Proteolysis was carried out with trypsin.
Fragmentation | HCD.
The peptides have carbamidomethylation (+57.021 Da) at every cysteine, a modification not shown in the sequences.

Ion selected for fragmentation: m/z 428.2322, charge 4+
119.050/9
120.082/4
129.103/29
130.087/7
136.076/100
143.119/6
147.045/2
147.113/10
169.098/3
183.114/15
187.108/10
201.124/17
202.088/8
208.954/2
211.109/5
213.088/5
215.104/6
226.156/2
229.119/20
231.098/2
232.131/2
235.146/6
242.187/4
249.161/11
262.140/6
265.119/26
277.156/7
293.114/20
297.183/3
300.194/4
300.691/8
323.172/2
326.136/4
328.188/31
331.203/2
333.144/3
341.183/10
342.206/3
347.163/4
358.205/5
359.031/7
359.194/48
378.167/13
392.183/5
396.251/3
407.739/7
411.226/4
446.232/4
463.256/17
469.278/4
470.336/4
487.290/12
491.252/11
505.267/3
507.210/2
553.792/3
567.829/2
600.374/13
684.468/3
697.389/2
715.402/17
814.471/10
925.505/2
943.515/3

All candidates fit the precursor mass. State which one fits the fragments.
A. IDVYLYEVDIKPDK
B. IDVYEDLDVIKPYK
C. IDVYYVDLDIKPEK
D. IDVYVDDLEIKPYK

A; IDVYLYEVDIKPDK.

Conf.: confident, 99%
Fragment assignments:
  147.113 y_1
  262.140 y_2
  359.194 y_3
  487.290 y_4
  600.374 y_5
  300.691 y_5 2+
  715.402 y_6
  358.205 y_6 2+
  814.471 y_7
  407.739 y_7 2+
  943.515 y_8
  553.792 y_9 2+
  229.119 b_2
  328.188 b_3
  491.252 b_4
  129.103 y_1-H2O
  130.087 y_1-NH3
  341.183 y_3-H2O
  469.278 y_4-H2O
  235.146 y_4-H2O 2+
  697.389 y_6-H2O
  925.505 y_8-H2O
  463.256 y_8-H2O 2+
  211.109 b_2-H2O
  201.124 a_2
  300.194 a_3
  187.108 internal DV-CO
  213.088 internal PD
  215.104 internal DV
  226.156 internal KP
  242.187 internal IK
  249.161 internal YL-CO
  265.119 internal YE-CO
  277.156 internal YL
  293.114 internal YE
  378.167 internal DVY
  392.183 internal YEV
  505.267 internal LYEV
  507.210 internal YEVD
  136.076 Y immonium